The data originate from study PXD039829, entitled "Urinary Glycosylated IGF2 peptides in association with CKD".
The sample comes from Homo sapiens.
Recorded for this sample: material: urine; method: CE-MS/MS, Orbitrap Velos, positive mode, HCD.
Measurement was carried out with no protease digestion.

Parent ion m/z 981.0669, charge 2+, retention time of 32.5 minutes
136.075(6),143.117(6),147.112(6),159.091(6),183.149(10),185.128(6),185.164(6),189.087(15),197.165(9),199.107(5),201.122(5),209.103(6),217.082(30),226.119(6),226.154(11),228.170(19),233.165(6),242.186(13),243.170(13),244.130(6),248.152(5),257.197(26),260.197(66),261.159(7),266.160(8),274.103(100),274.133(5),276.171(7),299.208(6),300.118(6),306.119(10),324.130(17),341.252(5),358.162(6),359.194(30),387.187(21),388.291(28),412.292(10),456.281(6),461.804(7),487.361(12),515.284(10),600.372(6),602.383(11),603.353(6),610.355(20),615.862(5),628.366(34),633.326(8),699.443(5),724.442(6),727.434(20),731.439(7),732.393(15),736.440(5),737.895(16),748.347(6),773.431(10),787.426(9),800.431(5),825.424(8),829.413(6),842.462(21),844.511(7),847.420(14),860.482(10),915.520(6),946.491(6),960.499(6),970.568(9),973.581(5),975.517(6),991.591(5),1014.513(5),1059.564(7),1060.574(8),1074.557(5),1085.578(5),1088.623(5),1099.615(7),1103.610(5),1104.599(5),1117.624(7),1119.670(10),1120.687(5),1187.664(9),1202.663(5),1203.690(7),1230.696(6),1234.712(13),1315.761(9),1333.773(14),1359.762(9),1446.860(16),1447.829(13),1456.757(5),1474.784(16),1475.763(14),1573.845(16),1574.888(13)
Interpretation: SEGLKLVDKFLEDVKKL 0.99
PTMs: none; Calculated mass: 1960.1245 Da; Precursor error: -2.7 ppm; Bond coverage: 15 of 16; Protein: Alpha-1-antitrypsin (SERPINA1, P01009); Residues: 145-161; Taxon: Homo sapiens; Measured neutral mass: 1960.119 Da; Residues the ladder does not order: S1-E2
Peak assignments:
274.103  b3
260.197  y2
628.366  b6
217.082  b2
359.194  a4
388.291  y3
257.197  KK internal
387.187  b4
842.462  b8
610.355  b6-H2O
727.434  b7
228.170  VK internal
1446.860  y12
1573.845  b14
1474.784  b13
737.895  b13^2
189.087  a2
1333.773  y11
243.170  y2-NH3
1234.712  y10
242.186  y2-H2O
487.361  y4
602.383  y5
1119.670  y9
515.284  b5
412.292  GLKL internal
1359.762  b12
970.568  b9
1315.761  y11-H2O
787.426  b14^2
825.424  b8-NH3
1099.615  b10-H2O
844.511  y7
731.439  y6
1117.624  b10
261.159  FL internal
276.171  KF internal
915.520  b16^2
233.165  FL-CO internal
1230.696  b11
456.281  KLVD internal
600.372  a6
299.208  GLK internal
244.130  DK internal
358.162  LED internal
341.252  KLV internal
699.443  a7
973.581  y8-H2O
615.862  b11^2
991.591  y8
1456.757  b13-H2O